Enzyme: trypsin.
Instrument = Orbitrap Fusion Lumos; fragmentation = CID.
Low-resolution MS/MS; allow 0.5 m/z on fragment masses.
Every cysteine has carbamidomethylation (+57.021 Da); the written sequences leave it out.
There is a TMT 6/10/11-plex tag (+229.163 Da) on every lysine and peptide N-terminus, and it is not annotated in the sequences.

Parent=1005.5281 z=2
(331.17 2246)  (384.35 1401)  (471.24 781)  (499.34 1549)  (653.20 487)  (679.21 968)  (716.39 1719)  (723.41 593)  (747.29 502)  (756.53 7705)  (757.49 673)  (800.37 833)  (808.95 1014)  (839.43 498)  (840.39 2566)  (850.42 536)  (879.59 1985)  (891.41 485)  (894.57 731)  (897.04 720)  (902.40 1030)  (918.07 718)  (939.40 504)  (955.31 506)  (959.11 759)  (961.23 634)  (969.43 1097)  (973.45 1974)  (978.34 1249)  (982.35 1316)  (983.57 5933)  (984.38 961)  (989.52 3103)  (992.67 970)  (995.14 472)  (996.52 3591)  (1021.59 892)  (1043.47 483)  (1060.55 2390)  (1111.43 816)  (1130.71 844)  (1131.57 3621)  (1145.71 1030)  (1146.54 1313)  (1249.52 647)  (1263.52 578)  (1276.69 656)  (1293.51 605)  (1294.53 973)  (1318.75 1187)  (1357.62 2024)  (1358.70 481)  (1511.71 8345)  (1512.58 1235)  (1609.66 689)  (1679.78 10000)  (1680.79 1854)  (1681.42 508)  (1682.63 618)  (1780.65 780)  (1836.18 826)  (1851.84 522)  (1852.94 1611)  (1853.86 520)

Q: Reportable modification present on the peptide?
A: No, nothing to report.

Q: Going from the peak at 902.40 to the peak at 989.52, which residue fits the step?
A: gap=87.12; residue=serine (S); residue mass=87.03

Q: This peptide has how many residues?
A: 17 amino acid residues.

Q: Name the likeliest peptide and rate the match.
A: TPAPGPEAASGEWELLR
P(correct): 0.99

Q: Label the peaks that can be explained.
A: [(331.17, "b1"), (471.24, "a3"), (499.34, "b3"), (679.21, "y12++"), (716.39, "y5"), (756.53, "y14++"), (840.39, "y16++"), (879.59, "b7"), (902.40, "y7"), (989.52, "y8"), (996.52, "precursor-H2O++"), (1021.59, "b9"), (1043.47, "y9-NH3"), (1060.55, "y9"), (1131.57, "y10"), (1276.69, "b12-H2O"), (1294.53, "b12"), (1357.62, "y12"), (1358.70, "y12 13C"), (1511.71, "y14"), (1512.58, "y14 13C"), (1609.66, "b14"), (1679.78, "y16"), (1680.79, "y16 13C")]

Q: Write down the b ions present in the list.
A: b1, b3, b7, b9, b12 and b14.

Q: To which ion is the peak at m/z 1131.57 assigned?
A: That's y10 at m/z 1131.57, in other words the last 10 residues (AASGEWELLR), charge 1+.